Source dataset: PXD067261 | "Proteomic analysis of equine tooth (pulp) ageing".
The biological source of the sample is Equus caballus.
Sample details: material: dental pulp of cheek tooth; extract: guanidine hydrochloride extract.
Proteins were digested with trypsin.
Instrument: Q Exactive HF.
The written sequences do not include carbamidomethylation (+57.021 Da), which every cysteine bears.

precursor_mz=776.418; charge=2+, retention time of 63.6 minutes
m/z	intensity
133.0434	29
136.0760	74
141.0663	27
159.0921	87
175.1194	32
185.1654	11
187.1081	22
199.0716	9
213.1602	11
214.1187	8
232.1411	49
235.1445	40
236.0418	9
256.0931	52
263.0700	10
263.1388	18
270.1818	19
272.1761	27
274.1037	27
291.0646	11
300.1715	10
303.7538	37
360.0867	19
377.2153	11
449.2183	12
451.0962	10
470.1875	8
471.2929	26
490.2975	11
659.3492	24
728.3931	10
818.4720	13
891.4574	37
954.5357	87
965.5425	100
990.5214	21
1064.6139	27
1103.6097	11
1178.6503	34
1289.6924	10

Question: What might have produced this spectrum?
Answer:
- YVWLVYEQGGPLK: probable

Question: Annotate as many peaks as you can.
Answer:
159.0921,imm W
136.0760,imm Y
235.1445,a2
891.4574,y8
471.2929,y5
990.5214,y9
263.1388,b2
449.2183,b3
1103.6097,y10
728.3931,y7
1289.6924,y11
Probably mixed in: GTDVNVFNTILTTR (2+, m/z 775.91): y1 175.1194, b3 274.1037, y3 377.2153, y4 490.2975, y7 818.4720, y8 965.5425, y9 1064.6139, y10 1178.6503